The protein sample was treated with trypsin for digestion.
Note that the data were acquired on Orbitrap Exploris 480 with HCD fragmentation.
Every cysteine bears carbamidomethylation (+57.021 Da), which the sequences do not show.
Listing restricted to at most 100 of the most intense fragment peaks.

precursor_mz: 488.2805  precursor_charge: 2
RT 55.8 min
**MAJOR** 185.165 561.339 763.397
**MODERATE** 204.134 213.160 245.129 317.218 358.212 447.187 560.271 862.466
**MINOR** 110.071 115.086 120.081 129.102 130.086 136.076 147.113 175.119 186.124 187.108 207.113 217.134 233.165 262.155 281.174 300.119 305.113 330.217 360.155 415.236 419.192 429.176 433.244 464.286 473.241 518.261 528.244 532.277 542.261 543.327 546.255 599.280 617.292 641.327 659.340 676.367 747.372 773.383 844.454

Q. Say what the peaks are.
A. 147.113 [y1 +K]; 204.134 [y2 +G]; 317.218 [y3 +I]; 464.286 [y4 +F]; 561.339 [y5 +P]; 281.174 [y5²⁺]; 676.367 [y6 +D]; 763.397 [y7 +S]; 862.466 [y8 +V]; 213.160 [b2 +IV]; 659.340 [b6]; 129.102 [y1-H2O]; 130.086 [y1-NH3]; 186.124 [y2-H2O]; 187.108 [y2-NH3]; 844.454 [y8-H2O]; 641.327 [b6-H2O]; 185.165 [a2]; 217.134 [int. PF-CO]; 245.129 [int. PF]; 300.119 [int. SDP]; 358.212 [int. PFI]; 360.155 [int. DPF]; 415.236 [int. PFIG]; 447.187 [int. SDPF]; 473.241 [int. DPFI]; 120.081 [immonium F]

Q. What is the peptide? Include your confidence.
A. IVSDPFIGK - very high, 99%

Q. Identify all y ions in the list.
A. y1, y2, y3, y4, y5, y6, y7 and y8.

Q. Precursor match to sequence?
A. Calculated m/z: 488.2791; error: +2.8 ppm.

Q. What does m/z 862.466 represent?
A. m/z 862.466, ion y8, the last 8 residues (VSDPFIGK), charge 1+.

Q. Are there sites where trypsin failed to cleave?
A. No missed sites.